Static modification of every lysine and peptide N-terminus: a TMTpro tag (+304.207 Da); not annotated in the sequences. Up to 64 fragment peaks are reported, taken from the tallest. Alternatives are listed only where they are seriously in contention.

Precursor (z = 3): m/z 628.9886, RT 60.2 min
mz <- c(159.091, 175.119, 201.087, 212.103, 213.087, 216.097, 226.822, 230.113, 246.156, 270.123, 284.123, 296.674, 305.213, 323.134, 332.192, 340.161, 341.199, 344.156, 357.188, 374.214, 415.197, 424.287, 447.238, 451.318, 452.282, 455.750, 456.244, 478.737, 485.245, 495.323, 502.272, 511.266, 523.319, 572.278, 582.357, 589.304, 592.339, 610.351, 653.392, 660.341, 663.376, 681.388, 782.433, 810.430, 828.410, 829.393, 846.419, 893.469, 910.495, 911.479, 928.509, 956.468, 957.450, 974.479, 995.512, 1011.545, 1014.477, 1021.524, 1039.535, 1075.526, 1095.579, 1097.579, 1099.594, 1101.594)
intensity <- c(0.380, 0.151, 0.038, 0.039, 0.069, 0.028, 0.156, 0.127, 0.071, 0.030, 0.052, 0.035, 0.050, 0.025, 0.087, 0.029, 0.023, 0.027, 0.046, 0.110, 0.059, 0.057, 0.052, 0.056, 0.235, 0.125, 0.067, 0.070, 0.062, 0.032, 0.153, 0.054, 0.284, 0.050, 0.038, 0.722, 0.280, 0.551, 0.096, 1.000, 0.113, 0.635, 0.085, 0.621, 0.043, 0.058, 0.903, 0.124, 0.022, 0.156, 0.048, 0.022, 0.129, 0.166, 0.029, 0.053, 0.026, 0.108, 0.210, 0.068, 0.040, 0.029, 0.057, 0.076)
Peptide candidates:
* FASAETQWASQQAR (confidence 0.99)
PTMs: only the fixed ones; Theoretical neutral mass: 1883.9451 Da; Precursor mass error: -0.6 ppm; Explained intensity: 87%; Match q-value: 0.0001; Precursor neutral mass: 1883.944 Da; Residues whose order the peaks leave open: none
Peak assignments:
imm(W): 159.091
y1: 175.119
internal-AE: 201.087
internal-TQ-18: 212.103
internal-SQ: 216.097
internal-TQ: 230.113
y2: 246.156
cleaved tag: 305.213
internal-SQQ: 344.156
y3-17: 357.188
y3: 374.214
y7-17^2: 415.197
a1: 424.287
b1: 452.282
y8-18^2: 478.737
y4-17: 485.245
a2: 495.323
y4: 502.272
b2: 523.319
y5-17: 572.278
a3: 582.357
y5: 589.304
b3-18: 592.339
b3: 610.351
a4: 653.392
y6: 660.341
b4-18: 663.376
b4: 681.388
a5: 782.433
b5: 810.430
y7-18: 828.410
y7-17: 829.393
y7: 846.419
b6-18: 893.469
b6: 911.479
y8-18: 956.468
y8-17: 957.450
y8: 974.479
a7: 1011.545
b7-18: 1021.524
b7: 1039.535
y9: 1075.526

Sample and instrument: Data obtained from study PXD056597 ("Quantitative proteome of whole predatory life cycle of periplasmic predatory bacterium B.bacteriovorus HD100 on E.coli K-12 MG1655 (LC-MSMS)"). The sample was prepared from Bdellovibrio bacteriovorus HD100. The sample: strain: HD100 and K-12 MG1655; material: cell pellet; genotype: wild type; medium: Ca/HEPES buffer. Enzyme used for proteolysis: trypsin. Instrument: Orbitrap Fusion Lumos.